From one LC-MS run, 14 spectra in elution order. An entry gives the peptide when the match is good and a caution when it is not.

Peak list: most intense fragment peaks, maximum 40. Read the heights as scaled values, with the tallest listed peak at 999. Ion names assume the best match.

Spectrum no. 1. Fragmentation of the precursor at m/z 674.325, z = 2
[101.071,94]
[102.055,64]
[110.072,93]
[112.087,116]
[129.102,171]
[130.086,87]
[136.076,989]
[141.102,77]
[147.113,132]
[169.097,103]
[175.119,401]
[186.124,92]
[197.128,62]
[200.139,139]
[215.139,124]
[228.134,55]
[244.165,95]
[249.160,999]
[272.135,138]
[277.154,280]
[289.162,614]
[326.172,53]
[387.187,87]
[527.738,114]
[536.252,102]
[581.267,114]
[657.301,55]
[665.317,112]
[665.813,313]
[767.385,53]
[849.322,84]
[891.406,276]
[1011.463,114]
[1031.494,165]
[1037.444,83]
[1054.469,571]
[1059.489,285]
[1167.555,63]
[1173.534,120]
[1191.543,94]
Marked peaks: 102.055 = imm(E); 112.087 = imm(R-NH3); 136.076 = imm(Y); 175.119 = y1+; 249.160 = a2+; 272.135 = y2-NH3+; 277.154 = b2+; 289.162 = y2+; 527.738 = y8-NH3++; 536.252 = y8++; 581.267 = y4+; 665.317 = p-H2O++; 665.813 = p-NH3++; 767.385 = b6+; 891.406 = y7-NH3+; 1031.494 = a8+; 1054.469 = y8-NH3+; 1059.489 = b8+; 1167.555 = y9-NH3+; 1173.534 = b9+
Possible identities:
1. YIYGNRYENR: 90%
Species: Mus musculus
Measured neutral mass: 1346.635 Da
Residues the ladder does not order: Y1-I2, Y3-R6, Y7-E8

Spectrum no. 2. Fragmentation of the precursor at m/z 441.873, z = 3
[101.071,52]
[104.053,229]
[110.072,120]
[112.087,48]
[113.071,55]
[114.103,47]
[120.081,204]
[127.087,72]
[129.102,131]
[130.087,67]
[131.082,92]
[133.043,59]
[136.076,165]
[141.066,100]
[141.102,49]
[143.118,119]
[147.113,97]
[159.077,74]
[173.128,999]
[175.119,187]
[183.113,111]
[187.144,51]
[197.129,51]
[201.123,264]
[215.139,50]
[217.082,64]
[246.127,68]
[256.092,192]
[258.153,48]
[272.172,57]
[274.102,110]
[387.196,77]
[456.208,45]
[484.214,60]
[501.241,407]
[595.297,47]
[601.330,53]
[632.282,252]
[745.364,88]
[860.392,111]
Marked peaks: 112.087 = imm(R-NH3); 175.119 = y1+; 632.282 = b6+; 745.364 = b7+; 860.392 = b8+
Possible identities:
1. DSVSKDIDSSDR: 90%
Species: Homo sapiens
Measured neutral mass: 1322.597 Da
Residues the ladder does not order: D1-D6, S9-D11

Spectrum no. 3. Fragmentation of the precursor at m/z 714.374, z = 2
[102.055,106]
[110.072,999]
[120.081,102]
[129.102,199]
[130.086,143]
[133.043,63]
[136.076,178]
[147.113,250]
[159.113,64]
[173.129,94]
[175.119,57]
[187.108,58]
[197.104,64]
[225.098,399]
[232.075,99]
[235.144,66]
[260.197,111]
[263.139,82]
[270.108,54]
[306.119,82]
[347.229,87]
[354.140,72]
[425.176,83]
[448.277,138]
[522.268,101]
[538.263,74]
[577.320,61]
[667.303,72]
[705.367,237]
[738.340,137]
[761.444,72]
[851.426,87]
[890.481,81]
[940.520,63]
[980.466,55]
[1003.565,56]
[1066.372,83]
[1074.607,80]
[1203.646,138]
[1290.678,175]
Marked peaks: 102.055 = imm(E); 110.072 = imm(H); 129.102 = y1-H2O+; 130.086 = y1-NH3+; 147.113 = y1+; 197.104 = a2+; 225.098 = b2+; 260.197 = y2+; 347.229 = y3+; 354.140 = b3+; 425.176 = b4+; 448.277 = y4+; 538.263 = b5+; 577.320 = y5+; 667.303 = b6+; 705.367 = p-H2O++; 738.340 = b7+; 761.444 = y7+; 851.426 = b8+; 890.481 = y8+; 980.466 = b9+; 1003.565 = y9+; 1074.607 = y10+; 1203.646 = y11+; 1290.678 = y12+
Possible identities:
1. HSEALEALETSIK: 99%
Species: Mus musculus
Measured neutral mass: 1426.733 Da
Residues the ladder does not order: none

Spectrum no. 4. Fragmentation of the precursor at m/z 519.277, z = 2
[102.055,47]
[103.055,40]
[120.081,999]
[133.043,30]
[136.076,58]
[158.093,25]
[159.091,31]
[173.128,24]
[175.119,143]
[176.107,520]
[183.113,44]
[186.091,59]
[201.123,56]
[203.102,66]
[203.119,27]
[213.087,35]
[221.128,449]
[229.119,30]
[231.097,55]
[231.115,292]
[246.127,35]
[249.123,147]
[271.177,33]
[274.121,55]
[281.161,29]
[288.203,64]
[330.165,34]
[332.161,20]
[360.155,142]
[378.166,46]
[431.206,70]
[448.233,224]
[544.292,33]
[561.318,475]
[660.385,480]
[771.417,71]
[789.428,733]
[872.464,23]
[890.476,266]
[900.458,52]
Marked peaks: 102.055 = imm(E); 120.081 = imm(F); 133.043 = imm(C(cam)); 158.093 = y1-NH3+; 175.119 = y1+; 201.123 = internal EV-CO; 203.102 = internal TE-CO; 213.087 = internal TE-H2O; 221.128 = a2+; 229.119 = internal EV; 231.097 = internal TE; 231.115 = b2-H2O+; 246.127 = internal LC[Carbamidomethyl]-CO; 249.123 = b2+; 271.177 = y2-NH3+; 274.121 = internal LC[Carbamidomethyl]; 281.161 = y4++; 288.203 = y2+; 330.165 = internal TEV; 360.155 = b3-H2O+; 378.166 = b3+; 431.206 = y3-NH3+; 448.233 = y3+; 544.292 = y4-NH3+; 561.318 = y4+; 660.385 = y5+; 771.417 = y6-H2O+; 789.428 = y6+; 872.464 = y7-H2O+; 890.476 = y7+
Possible identities:
1. FTEVLC[Carbamidomethyl]LR: 99%
Species: Mus musculus
Measured neutral mass: 1036.539 Da
Residues the ladder does not order: none

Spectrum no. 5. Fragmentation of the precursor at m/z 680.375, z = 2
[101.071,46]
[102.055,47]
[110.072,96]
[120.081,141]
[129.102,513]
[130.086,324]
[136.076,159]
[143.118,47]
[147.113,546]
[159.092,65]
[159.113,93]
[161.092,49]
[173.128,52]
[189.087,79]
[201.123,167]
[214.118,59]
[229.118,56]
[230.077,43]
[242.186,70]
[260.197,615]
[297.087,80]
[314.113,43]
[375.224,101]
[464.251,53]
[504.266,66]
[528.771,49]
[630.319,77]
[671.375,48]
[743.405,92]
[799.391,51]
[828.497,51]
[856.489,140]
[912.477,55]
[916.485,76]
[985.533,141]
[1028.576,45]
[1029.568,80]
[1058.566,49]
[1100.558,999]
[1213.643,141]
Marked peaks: 102.055 = imm(E); 129.102 = y1-H2O+; 130.086 = y1-NH3+; 147.113 = y1+; 161.092 = a2+; 189.087 = b2+; 201.123 = internal DL-CO; 229.118 = internal DL; 242.186 = y2-H2O+; 260.197 = y2+; 375.224 = y3+; 504.266 = y4+; 630.319 = b6+; 671.375 = p-H2O++; 743.405 = b7+; 828.497 = a8+; 856.489 = b8+; 985.533 = b9+; 1100.558 = b10+; 1213.643 = b11+
Possible identities:
1. STIGRDLIEDLK: 99%
Species: Mus musculus
Measured neutral mass: 1358.735 Da
Residues the ladder does not order: S1-T2, I3-D6

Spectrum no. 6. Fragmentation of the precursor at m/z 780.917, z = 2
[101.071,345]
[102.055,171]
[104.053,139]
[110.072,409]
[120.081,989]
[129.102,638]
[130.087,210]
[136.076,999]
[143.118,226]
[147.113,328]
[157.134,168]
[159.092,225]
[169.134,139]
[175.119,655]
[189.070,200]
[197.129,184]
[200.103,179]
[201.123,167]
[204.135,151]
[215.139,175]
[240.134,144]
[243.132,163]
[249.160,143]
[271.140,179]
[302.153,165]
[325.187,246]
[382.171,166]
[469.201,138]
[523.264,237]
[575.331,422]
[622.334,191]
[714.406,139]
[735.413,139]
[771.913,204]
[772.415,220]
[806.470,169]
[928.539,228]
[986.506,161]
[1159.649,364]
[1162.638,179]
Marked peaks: 101.071 = imm(Q); 120.081 = imm(F); 175.119 = y1+; 271.140 = internal AAQ; 382.171 = b4+; 469.201 = b5+; 575.331 = y5+; 714.406 = y6-NH3+; 771.913 = p-H2O++; 772.415 = p-H2O++ isotope; 928.539 = y8-NH3+; 986.506 = b9+; 1162.638 = y10-NH3+
Possible identities:
1. [Gln->pyro-Glu]-QAAQSFTLRPVGFR: 90%
Species: Mus musculus
Measured neutral mass: 1559.819 Da
Residues the ladder does not order: Q1-Q4, F6-R9, P10-F13

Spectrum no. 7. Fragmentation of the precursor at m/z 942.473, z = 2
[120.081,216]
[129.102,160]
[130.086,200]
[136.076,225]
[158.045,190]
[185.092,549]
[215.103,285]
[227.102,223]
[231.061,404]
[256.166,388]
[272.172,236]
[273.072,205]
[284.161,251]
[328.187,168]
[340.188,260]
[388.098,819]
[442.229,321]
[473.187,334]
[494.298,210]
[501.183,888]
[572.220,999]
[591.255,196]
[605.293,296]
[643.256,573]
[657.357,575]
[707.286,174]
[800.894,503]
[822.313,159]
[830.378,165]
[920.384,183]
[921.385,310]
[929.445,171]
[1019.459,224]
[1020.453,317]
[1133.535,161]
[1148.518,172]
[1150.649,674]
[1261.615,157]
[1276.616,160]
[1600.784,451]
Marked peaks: 129.102 = y1-H2O+; 130.086 = y1-NH3+; 185.092 = b2+; 256.166 = a3+; 284.161 = b3+; 340.188 = internal PEL; 800.894 = y13++; 1148.518 = y9+; 1600.784 = y13+
Possible identities:
1. [Acetyl]-AAVPELLEQQEEDRSK: 90%
Species: Mus musculus
Measured neutral mass: 1882.931 Da
Residues the ladder does not order: A1-A2, P4-L7, E8-K16

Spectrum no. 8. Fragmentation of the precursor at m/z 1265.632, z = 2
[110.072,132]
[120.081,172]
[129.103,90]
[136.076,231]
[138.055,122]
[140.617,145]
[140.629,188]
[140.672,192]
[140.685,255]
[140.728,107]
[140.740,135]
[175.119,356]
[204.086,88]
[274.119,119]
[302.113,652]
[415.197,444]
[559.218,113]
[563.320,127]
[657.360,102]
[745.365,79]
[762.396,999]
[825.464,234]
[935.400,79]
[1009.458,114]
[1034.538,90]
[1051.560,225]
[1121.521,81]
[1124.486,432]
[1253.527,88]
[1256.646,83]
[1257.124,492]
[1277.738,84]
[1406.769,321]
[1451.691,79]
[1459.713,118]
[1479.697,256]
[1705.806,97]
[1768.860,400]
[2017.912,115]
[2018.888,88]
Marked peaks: 120.081 = imm(F); 136.076 = imm(Y); 175.119 = y1+; 745.365 = b6-NH3+; 762.396 = b6+; 825.464 = y6+; 1009.458 = b8+; 1034.538 = y8-NH3+; 1051.560 = y8+; 1124.486 = b9+; 1253.527 = b10+; 1257.124 = p-NH3++; 1277.738 = y10+; 1406.769 = y11+; 1479.697 = b12+; 1705.806 = b14+; 1768.860 = y14+
Possible identities:
1. RVFIMDSC[Carbamidomethyl]DELIPEYLNFIR: 90%
Measured neutral mass: 2529.249 Da
Residues the ladder does not order: R1-D6, S7-C8, P13-E14, Y15-I19

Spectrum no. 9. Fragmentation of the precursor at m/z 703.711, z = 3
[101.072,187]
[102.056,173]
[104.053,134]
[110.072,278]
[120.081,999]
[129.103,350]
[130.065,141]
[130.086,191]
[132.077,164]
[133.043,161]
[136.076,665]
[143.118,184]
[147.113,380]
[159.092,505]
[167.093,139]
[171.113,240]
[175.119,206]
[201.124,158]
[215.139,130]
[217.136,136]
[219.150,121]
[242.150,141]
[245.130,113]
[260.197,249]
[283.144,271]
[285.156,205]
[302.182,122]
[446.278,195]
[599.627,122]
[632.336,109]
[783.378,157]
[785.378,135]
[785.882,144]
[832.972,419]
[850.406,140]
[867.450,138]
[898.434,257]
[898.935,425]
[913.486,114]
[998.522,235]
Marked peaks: 101.072 = imm(Q); 104.053 = imm(M); 120.081 = imm(F); 129.103 = y1-H2O+; 130.086 = y1-NH3+; 133.043 = imm(C(cam)); 143.118 = a2+; 147.113 = y1+; 159.092 = imm(W); 171.113 = b2+; 217.136 = internal PF-CO; 245.130 = internal PF; 260.197 = y2+; 285.156 = b3+; 446.278 = y3+; 832.972 = y13++; 998.522 = y16++
Possible identities:
1. IGNC[Carbamidomethyl]PFSQRLFMVLWLK: 90%
Measured neutral mass: 2108.111 Da
Residues the ladder does not order: P5-L14

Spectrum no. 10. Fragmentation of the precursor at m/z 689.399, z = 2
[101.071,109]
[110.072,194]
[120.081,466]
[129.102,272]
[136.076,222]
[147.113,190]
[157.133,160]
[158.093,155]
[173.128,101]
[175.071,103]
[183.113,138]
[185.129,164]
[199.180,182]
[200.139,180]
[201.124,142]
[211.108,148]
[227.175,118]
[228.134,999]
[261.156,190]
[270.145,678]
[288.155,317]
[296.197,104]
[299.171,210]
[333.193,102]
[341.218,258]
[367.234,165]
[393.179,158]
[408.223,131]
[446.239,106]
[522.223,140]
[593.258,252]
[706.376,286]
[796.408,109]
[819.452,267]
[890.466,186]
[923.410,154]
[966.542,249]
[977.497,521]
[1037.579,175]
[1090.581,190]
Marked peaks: 120.081 = imm(F); 129.102 = y1-H2O+; 147.113 = y1+; 200.139 = a2+; 211.108 = b2-NH3+; 228.134 = b2+; 261.156 = y2+; 299.171 = internal NLA; 341.218 = b3+; 408.223 = y3+; 446.239 = internal NLAF; 966.542 = y8+; 1037.579 = y9+
Possible identities:
1. LNLAFIANLFNK: 99%
Species: Mus musculus
Measured neutral mass: 1376.783 Da
Residues the ladder does not order: L1-N2, F5-L9
Another precursor seems to contribute: SSLLSALLAEMDK (2+), giving 175.071 = b2+; 288.155 = b3+; 393.179 = y3+; 522.223 = y4+; 593.258 = y5+; 890.466 = y8+; 977.497 = y9+; 1090.581 = y10+

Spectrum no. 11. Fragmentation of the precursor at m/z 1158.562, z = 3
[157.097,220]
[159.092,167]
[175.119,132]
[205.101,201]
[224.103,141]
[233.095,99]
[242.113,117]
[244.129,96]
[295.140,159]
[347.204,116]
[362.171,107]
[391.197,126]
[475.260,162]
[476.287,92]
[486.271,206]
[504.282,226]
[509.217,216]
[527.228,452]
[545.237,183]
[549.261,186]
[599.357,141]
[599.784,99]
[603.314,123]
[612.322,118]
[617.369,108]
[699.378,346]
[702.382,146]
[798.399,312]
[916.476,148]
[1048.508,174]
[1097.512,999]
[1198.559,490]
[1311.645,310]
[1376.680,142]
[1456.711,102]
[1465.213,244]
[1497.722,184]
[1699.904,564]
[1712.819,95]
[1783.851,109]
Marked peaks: 159.092 = imm(W); 175.119 = y1+; 205.101 = a2+; 224.103 = internal GPS-H2O; 233.095 = b2+; 242.113 = internal GPS; 347.204 = y3+; 362.171 = internal PYT; 475.260 = y4+; 527.228 = b6-H2O+; 545.237 = b6+; 549.261 = y9++; 599.784 = y10++; 603.314 = internal PYTLQ; 612.322 = y5+; 702.382 = internal PYTLQV; 798.399 = y6+; 1097.512 = y9+; 1198.559 = y10+; 1311.645 = y11+; 1456.711 = y25-NH3++; 1465.213 = y25++; 1497.722 = y12+; 1712.819 = y14+; 1783.851 = y15+
Possible identities:
1. TMGPSAPYTLQVVDMVASQWLTPSDWHQTAR: 90%
Species: Mus musculus
Measured neutral mass: 3472.664 Da
Residues the ladder does not order: T1-M2, G3-A6, P7-V16, S18-Q19, P23-D25, T29-A30

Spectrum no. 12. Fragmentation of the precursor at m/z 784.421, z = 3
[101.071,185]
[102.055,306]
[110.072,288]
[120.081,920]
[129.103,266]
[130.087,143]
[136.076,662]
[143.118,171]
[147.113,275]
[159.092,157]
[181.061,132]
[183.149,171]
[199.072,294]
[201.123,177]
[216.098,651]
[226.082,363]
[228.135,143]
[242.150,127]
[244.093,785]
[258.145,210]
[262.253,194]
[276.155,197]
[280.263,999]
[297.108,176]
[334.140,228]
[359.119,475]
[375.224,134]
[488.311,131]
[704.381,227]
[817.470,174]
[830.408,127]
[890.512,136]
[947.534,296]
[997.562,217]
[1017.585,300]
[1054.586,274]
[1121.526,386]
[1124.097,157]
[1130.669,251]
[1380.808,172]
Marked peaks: 102.055 = imm(E); 110.072 = imm(H); 129.103 = y1-H2O+; 130.087 = y1-NH3+; 147.113 = y1+; 201.123 = internal LS; 216.098 = a2+; 226.082 = b2-H2O+; 228.135 = internal NL; 244.093 = b2+; 258.145 = y2-H2O+; 276.155 = y2+; 359.119 = b3+; 375.224 = y3+; 488.311 = y4+; 704.381 = y6+; 817.470 = y7+; 890.512 = y16++; 947.534 = y17++; 1017.585 = y9+; 1054.586 = y19++; 1130.669 = y10+; 1380.808 = y12+
Possible identities:
1. NEDVNTNLAHLLSILSELVEK: 99%
Species: Mus musculus
Measured neutral mass: 2350.241 Da
Residues the ladder does not order: N1-E2, T6-A9, H10-L11, S13-I14, S16-E17

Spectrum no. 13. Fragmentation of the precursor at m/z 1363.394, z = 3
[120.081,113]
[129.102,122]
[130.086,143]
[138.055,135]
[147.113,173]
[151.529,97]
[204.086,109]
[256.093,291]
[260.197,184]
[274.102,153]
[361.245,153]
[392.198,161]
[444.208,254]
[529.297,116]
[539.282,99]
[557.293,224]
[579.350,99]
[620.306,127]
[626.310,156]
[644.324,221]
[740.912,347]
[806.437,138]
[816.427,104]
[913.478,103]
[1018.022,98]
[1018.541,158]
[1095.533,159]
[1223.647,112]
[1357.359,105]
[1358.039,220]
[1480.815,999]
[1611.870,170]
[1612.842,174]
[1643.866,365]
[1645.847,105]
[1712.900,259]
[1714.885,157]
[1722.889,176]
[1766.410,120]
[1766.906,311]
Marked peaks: 120.081 = imm(F); 129.102 = y1-H2O+; 130.086 = y1-NH3+; 147.113 = y1+; 256.093 = b3-H2O+; 260.197 = y2+; 274.102 = b3+; 361.245 = y3+; 392.198 = internal PFF; 444.208 = b5+; 529.297 = a6+; 539.282 = b6-H2O+; 557.293 = b6+; 579.350 = y5+; 620.306 = internal PFFVE; 626.310 = b7-H2O+; 644.324 = b7+; 740.912 = y13++; 806.437 = y14++; 1018.541 = y18-H2O++; 1480.815 = y13+; 1611.870 = y14+; 1643.866 = b16+; 1712.900 = y15+
Possible identities:
1. DTGLGLSPTASLRVFQPFFVELTMPYSVIRGEAFTLK: 90%
Species: Bos taurus
Measured neutral mass: 4087.160 Da
Residues the ladder does not order: D1-G3, L4-G5, P8-Q16, P17-L22, P25-E32, A33-F34

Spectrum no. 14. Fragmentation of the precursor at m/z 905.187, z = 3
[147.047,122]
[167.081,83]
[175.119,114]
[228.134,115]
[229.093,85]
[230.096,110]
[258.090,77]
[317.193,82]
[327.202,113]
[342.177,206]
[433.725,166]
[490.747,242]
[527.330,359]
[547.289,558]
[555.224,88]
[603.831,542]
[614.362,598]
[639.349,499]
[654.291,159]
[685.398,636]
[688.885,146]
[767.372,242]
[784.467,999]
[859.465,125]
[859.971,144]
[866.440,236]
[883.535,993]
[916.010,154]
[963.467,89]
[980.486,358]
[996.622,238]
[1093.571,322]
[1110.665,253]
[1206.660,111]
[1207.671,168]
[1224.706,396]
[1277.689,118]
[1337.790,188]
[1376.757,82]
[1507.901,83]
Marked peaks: 175.119 = y1+; 228.134 = internal NI; 229.093 = internal NN; 230.096 = a2+; 258.090 = b2+; 317.193 = y3+; 327.202 = internal LVN; 342.177 = internal LNN; 527.330 = y5+; 555.224 = b5+; 614.362 = y6+; 654.291 = b6+; 685.398 = y7+; 767.372 = b7+; 784.467 = y8+; 866.440 = b8+; 883.535 = y9+; 963.467 = b9-NH3+; 980.486 = b9+; 996.622 = y10+; 1093.571 = b10+; 1110.665 = y11+; 1206.660 = b11+; 1207.671 = y12-NH3+; 1224.706 = y12+; 1277.689 = b12+; 1337.790 = y13+; 1376.757 = b13+; 1507.901 = y15+
Possible identities:
1. C[Carbamidomethyl]PPAEVLVNIIAVLNNLVVASPIAAR: 80%
2. PC[Carbamidomethyl]PAEVLVNIIAVLNNLVVASPIAAR: 15%
Measured neutral mass: 2712.539 Da

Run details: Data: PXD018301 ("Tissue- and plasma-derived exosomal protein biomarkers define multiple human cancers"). The study covers Homo sapiens and Mus musculus. Proteins were proteolysed with trypsin. Fragment ions were generated by HCD.